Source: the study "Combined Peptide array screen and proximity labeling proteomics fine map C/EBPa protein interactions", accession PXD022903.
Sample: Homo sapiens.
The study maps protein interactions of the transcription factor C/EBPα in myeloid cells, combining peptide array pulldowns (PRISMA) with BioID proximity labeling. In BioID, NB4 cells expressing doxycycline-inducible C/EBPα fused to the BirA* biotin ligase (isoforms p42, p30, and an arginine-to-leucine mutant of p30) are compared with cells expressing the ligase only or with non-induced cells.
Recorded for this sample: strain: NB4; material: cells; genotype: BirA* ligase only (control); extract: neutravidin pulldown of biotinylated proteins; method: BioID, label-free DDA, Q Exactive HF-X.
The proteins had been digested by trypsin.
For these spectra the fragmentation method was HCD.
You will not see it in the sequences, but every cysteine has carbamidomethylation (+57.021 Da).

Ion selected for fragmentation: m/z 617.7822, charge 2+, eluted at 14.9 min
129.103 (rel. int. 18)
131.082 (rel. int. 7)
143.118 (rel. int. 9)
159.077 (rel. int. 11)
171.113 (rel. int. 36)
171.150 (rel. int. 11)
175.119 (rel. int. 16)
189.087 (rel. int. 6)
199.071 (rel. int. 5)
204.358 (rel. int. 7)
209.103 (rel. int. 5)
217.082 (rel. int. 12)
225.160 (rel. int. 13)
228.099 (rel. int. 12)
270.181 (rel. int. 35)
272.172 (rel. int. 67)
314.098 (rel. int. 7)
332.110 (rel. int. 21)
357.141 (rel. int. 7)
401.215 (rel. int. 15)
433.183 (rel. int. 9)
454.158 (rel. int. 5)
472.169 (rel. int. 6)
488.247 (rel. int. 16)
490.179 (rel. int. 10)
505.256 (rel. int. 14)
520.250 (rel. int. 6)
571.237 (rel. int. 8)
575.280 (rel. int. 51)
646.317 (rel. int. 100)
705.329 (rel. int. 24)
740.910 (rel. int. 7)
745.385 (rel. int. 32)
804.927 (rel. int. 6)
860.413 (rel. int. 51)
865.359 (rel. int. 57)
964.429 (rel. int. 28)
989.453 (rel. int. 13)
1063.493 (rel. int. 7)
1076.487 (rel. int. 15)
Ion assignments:
- 175.119: y1
- 401.215: y3
- 488.247: y4
- 575.280: y5
- 646.317: y6
- 745.385: y7
- 860.413: y8
- 989.453: y9
- 1076.487: y10
- 159.077: b2
- 490.179: b5
- 228.099: b3-H2O
- 357.141: b4-H2O
- 472.169: b5-H2O
- 571.237: b6-H2O
- 131.082: a2
- 143.118: internal-VA-CO
- 171.113: internal-VA
- 189.087: internal-SE-CO
- 199.071: internal-SE-H2O
- 217.082: internal-SE
- 314.098: internal-SED-H2O
- 332.110: internal-SED
Rank 1: ASSEDVASSPER
Conf.: 99%
PTMs: none
Molecular formula: C48H79N15O23
Calculated mass: 1233.5473 Da
Intensity explained: 59%
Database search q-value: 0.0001
Neutral mass: 1233.550 Da
Order taken from the database: A1-S2, P10-E11